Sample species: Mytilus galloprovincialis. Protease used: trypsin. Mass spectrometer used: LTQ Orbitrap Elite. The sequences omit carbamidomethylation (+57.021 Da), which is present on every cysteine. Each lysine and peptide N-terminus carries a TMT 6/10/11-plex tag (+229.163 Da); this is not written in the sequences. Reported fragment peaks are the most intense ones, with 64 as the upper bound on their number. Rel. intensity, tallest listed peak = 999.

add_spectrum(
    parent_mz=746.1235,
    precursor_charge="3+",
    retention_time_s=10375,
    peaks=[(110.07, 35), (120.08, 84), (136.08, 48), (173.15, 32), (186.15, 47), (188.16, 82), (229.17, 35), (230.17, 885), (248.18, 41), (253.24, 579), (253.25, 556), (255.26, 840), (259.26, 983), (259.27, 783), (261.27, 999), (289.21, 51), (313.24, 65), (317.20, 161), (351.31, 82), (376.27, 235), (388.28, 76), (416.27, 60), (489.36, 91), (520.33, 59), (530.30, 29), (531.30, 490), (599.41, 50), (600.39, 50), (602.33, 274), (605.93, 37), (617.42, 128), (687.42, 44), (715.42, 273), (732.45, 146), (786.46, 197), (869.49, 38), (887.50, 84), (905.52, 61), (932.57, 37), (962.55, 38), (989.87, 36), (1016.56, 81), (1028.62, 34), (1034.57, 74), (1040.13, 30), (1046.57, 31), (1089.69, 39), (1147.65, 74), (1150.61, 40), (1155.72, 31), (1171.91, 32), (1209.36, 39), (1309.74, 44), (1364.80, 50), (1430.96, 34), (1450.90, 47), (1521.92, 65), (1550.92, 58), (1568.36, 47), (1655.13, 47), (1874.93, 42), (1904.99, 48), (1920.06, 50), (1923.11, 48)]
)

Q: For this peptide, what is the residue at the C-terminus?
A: Lysine, K.

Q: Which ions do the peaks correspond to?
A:
imm F 120.08
whole tag 230.17
a1 289.21
b1 317.20
y1 376.27
a2 388.28
b2 416.27
y2 489.36
b3 531.30
y3-H2O 599.41
y3-NH3 600.39
b4 602.33
y3 617.42
a5 687.42
b5 715.42
y4 732.45
b6 786.46
b7-H2O 869.49
b7 887.50
b8-H2O 1016.56
b8 1034.57
b9 1147.65
y8 1450.90

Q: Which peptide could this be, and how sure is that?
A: SVDALATFIKDQIK (99%)

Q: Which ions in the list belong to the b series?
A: b1, b2, b3, b4, b5, b6, b7, b8 and b9.